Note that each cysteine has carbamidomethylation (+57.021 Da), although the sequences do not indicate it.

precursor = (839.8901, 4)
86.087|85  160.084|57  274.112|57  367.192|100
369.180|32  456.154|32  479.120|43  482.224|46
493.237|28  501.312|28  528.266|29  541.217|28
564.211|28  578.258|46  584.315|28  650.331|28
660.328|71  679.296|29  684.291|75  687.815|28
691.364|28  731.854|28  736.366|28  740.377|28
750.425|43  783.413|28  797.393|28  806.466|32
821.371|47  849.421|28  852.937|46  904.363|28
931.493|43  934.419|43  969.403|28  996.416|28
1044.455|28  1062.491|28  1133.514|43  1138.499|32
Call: AELFAQSCCALESWLESLQAQLHSDDYGK
Confidence: 0.90
PTMs: only the fixed ones | Theoretical neutral mass: 3355.5125 Da | Mass error: +5.6 ppm | Bonds covered: 7 of 28 | Order not fixed by the main ion series: A1-Q6, S7-Q19, L22-H23, S24-D25, Y27-K29
Explained peaks:
86.087|85(?)  160.084|57(?)  274.112|57(?)  367.192|100(y3)
369.180|32(?)  456.154|32(?)  479.120|43(?)  482.224|46(y4)
493.237|28(?)  501.312|28(?)  528.266|29(?)  541.217|28(?)
564.211|28(?)  578.258|46(?)  584.315|28(?)  650.331|28(?)
660.328|71(b6)  679.296|29(?)  684.291|75(y6)  687.815|28(?)
691.364|28(?)  731.854|28(?)  736.366|28(?)  740.377|28(?)
750.425|43(?)  783.413|28(?)  797.393|28(?)  806.466|32(?)
821.371|47(?)  849.421|28(?)  852.937|46(?)  904.363|28(?)
931.493|43(?)  934.419|43(y8)  969.403|28(?)  996.416|28(?)
1044.455|28(y9-H2O)  1062.491|28(y9)  1133.514|43(y10)  1138.499|32(?)

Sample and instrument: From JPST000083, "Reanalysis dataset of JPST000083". Source organism: Homo sapiens. Sample details: strain: 414C2 induced pluripotent stem cell line; material: cells. Protease for the digest: trypsin. Acquisition was done on TripleTOF 5600.